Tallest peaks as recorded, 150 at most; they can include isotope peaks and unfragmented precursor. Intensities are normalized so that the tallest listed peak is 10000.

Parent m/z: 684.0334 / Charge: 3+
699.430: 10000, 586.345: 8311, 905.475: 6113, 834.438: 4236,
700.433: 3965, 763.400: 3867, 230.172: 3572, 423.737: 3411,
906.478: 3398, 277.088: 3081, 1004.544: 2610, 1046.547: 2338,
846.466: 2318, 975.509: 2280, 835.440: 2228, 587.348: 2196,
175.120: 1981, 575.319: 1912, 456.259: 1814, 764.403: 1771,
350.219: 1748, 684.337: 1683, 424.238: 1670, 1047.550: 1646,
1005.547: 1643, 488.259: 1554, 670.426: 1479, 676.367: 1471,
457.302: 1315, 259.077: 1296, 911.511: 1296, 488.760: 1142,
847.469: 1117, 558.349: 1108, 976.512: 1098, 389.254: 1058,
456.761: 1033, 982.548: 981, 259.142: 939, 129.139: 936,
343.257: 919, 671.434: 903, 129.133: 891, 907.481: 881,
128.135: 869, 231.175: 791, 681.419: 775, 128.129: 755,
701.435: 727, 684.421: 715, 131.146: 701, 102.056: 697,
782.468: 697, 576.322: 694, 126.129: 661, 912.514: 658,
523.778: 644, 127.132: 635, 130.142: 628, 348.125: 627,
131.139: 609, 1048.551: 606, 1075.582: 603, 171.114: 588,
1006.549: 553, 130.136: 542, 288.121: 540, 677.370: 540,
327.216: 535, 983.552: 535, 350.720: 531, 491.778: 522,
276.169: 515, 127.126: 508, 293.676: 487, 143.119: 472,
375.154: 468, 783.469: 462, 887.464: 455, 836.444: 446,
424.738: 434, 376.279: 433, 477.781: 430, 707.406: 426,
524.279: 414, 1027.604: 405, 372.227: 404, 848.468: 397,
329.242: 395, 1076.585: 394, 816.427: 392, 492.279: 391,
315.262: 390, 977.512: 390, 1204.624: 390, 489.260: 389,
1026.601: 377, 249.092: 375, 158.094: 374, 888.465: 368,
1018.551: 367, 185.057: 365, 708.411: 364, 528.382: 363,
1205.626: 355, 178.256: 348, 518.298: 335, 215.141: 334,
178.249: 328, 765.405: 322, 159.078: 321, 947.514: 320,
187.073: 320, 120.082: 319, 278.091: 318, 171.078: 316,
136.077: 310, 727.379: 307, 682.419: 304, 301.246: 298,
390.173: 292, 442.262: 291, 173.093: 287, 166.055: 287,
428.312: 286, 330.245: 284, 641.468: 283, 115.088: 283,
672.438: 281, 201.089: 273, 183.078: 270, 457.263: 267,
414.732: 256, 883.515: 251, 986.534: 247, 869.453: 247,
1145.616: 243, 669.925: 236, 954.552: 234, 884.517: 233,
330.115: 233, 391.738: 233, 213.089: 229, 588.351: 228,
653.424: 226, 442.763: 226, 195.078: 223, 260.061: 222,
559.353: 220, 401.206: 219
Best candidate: [TMT6plex]-INELM[Oxidation]EAVAASTGEITR
Est. probability: 0.99
Other possibilities: none
Modified residues: a TMT 6/10/11-plex tag on the N-terminus and oxidation on M5 | Elemental formula: C83[13C]4H149N22[15N]O31S | Bonds covered: 16 of 16 | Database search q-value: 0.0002 | Species: Desulfitobacterium hafniense | Observed mass: 2049.078 Da | Stretches of unproven order: none
Labelled peaks: immonium E (102.056), reporter ion (126.129), reporter ion (127.126), reporter ion (127.132), reporter ion (128.129), reporter ion (128.135), reporter ion (129.133), reporter ion (129.139), reporter ion (130.136), reporter ion (130.142), reporter ion (131.139), reporter ion (131.146), int. AV-CO (143.119), y1-NH3 (158.094), int. AS (159.078), int. AV (171.114), int. EA-CO (173.093), y1 (175.120), int. EA-H2O (183.078), int. GE (187.073), int. EA (201.089), int. IT (215.141), tag ion (230.172), tag ion isotope (231.175), int. M[Oxidation]E-CO (249.092), int. M[Oxidation]E-H2O (259.077), y2-NH3 (259.142), y2 (276.169), int. M[Oxidation]E (277.088), int. M[Oxidation]E isotope (278.091), int. TGE (288.121), a1 (315.262), int. M[Oxidation]EA-H2O (330.115), b1 (343.257), int. M[Oxidation]EA (348.125), y3-NH3 (372.227), int. STGE (375.154), y3 (389.254), int. ELM[Oxidation] (390.173), int. TGEI (401.206), b2 (457.302), y4 (518.298), a3 (558.349), a3 isotope (559.353), y5 (575.319), y5 isotope (576.322), b3 (586.345), b3 isotope (587.348), b3 2nd isotope (588.351), a4 (671.434), a4 isotope (672.438), y6 (676.367), y6 isotope (677.370), b4-H2O (681.419), b4-H2O isotope (682.419), b4 (699.430), b4 isotope (700.433), b4 2nd isotope (701.435), y7 (763.400), y7 isotope (764.403), y7 2nd isotope (765.405), b5-CH4SO (782.468), b5-CH4SO isotope (783.469), y8-H2O (816.427), y8 (834.438), y8 isotope (835.440), y8 2nd isotope (836.444), b5 (846.466), b5 isotope (847.469), b5 2nd isotope (848.468), y9-H2O (887.464), y9-H2O isotope (888.465), y9 (905.475), y9 isotope (906.478), y9 2nd isotope (907.481), b6-CH4SO (911.511), b6-CH4SO isotope (912.514), a6 (947.514), b6 (975.509), b6 isotope (976.512), b6 2nd isotope (977.512), b7-CH4SO (982.548), b7-CH4SO isotope (983.552), y10-H2O (986.534), y10 (1004.544), y10 isotope (1005.547), y10 2nd isotope (1006.549), a7 (1018.551), b7 (1046.547), b7 isotope (1047.550), b7 2nd isotope (1048.551), y11 (1075.582), y11 isotope (1076.585), b8 (1145.616), y12 (1204.624), y12 isotope (1205.626)

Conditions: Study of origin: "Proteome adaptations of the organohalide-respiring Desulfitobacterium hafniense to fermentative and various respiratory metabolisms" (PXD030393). Biological source: Desulfitobacterium hafniense DCB-2. Sample conditions: strain: DCB-2; material: cells; extract: OFF-Gel peptide fraction; fraction: 01. Cleaved with trypsin. Acquisition details: instrument Orbitrap Fusion Lumos, fragmentation HCD.